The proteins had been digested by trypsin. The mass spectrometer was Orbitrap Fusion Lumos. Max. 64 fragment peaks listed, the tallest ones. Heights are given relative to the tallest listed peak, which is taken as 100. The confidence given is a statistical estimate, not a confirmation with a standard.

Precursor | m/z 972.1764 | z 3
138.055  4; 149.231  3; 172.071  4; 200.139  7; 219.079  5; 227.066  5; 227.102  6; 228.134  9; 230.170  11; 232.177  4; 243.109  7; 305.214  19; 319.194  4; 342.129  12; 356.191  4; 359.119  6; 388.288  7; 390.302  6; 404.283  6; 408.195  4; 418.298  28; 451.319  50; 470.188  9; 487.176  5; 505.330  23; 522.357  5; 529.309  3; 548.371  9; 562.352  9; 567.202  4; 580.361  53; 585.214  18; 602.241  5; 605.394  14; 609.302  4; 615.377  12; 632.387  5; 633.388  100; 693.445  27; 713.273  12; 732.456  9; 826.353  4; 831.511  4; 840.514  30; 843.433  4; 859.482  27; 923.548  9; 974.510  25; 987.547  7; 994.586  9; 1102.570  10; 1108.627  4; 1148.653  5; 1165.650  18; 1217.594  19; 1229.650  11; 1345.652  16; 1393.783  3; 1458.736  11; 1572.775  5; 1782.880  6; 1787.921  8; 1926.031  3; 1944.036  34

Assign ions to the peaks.
* 451.32 = y1
* 580.36 = y2
* 693.45 = y3
* 840.51 = y4
* 987.55 = y5
* 1229.65 = y8
* 418.30 = b1
* 505.33 = b2
* 633.39 = b3
* 859.48 = b5
* 974.51 = b6
* 1102.57 = b7
* 1217.59 = b8
* 1345.65 = b9
* 1458.74 = b10
* 1572.78 = b11
* 562.35 = y2-H2O
* 923.55 = y5-CH4SO
* 994.59 = y6-CH4SO
* 1108.63 = y7-CH4SO
* 1165.65 = y8-CH4SO
* 615.38 = b3-H2O
* 390.30 = a1
* 605.39 = a3
* 172.07 = internal-GN
* 200.14 = internal-IN-CO
* 219.08 = internal-AM(ox)
* 227.10 = internal-PE
* 228.13 = internal-IN
* 243.11 = internal-GNA
* 342.13 = internal-PED
* 356.19 = internal-QIN
* 359.12 = internal-DQD
* 408.20 = internal-M(ox)FI
* 470.19 = internal-QPED
* 487.18 = internal-DQDQ
* 585.21 = internal-PEDQD
* 713.27 = internal-PEDQDQ
* 305.21 = tag ion

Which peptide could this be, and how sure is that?
(tmtpro)-LSQPEDQDQINIGNAM(ox)FIEK(tmtpro)
Certainty: 0.99